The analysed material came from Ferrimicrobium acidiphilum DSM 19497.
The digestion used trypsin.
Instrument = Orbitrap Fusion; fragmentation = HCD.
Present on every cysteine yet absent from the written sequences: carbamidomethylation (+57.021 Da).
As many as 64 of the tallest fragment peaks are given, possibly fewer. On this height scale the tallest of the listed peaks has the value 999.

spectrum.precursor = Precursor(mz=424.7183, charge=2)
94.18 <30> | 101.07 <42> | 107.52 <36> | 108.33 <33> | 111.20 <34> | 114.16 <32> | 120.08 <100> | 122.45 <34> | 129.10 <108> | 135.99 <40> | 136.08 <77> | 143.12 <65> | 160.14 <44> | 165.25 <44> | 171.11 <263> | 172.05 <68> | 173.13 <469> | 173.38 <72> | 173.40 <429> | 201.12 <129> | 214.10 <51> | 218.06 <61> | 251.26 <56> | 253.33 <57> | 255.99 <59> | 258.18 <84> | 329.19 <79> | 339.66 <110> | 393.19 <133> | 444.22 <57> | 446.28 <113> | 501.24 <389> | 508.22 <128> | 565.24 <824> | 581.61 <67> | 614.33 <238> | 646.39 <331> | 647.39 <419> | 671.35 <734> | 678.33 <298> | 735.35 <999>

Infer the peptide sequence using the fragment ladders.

Precursor at m/z 424.7183 and 2+, hence neutral mass 847.422 Da.

Reading from the C-terminal end, the y series starts at water plus a proton (19.018):
y? 393.19: +374.17 = unidentified residues
y? 508.22: +115.03 = D
y? 565.24: +57.02 = G
y? 678.33: +113.09 = L/I
y? 735.35: +57.02 = G
Going from the last y ion to the whole peptide (MH+): 113.08 = L/I

The steps fix LGLGD[374.17 Da], where a mass stands for residues that they leave open. Leu and Ile weigh the same, so both are written L.

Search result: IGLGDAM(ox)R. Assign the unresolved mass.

374.17 = AM(ox)R (calculated 374.174)
The peptide's calculated mass is 847.422 Da.

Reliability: firm
What each peak is:
ion	m/z
y3	393.19
y4	508.22
y5	565.24
y6	678.33
y6^2+	339.66
y7	735.35
b2	171.11
y3-64	329.19
y4-64	444.22
y5-64	501.24
y6-64	614.33
y7-64	671.35
a2	143.12